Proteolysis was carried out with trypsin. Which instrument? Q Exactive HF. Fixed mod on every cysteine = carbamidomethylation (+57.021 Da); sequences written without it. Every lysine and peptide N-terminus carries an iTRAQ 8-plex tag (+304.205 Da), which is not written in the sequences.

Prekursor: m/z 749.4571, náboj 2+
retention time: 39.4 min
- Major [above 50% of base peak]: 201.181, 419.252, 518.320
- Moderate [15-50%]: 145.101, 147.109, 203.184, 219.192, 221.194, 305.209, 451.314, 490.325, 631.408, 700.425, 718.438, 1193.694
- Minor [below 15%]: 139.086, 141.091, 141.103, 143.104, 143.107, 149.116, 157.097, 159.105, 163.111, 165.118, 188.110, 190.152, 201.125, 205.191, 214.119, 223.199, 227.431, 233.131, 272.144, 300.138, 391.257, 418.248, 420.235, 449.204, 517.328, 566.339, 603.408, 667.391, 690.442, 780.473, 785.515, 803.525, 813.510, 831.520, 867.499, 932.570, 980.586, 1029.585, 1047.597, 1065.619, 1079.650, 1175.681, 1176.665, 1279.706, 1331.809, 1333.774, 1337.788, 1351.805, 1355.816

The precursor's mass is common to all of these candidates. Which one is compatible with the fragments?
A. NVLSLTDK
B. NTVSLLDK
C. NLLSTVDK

Best fit: A

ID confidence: very high, 99%
Peaks accounted for: 305.21 whole tag | 391.26 a(1) | 419.25 b(1) | 451.31 y(1) | 490.33 a(2) | 518.32 b(2) | 566.34 y(2) | 603.41 a(3) | 631.41 b(3) | 667.39 y(3) | 690.44 a(4) | 700.43 b(4)-H2O | 718.44 b(4) | 780.47 y(4) | 803.53 a(5) | 813.51 b(5)-H2O | 831.52 b(5) | 867.50 y(5) | 932.57 b(6) | 980.59 y(6) | 1029.59 b(7)-H2O | 1047.60 b(7) | 1079.65 y(7)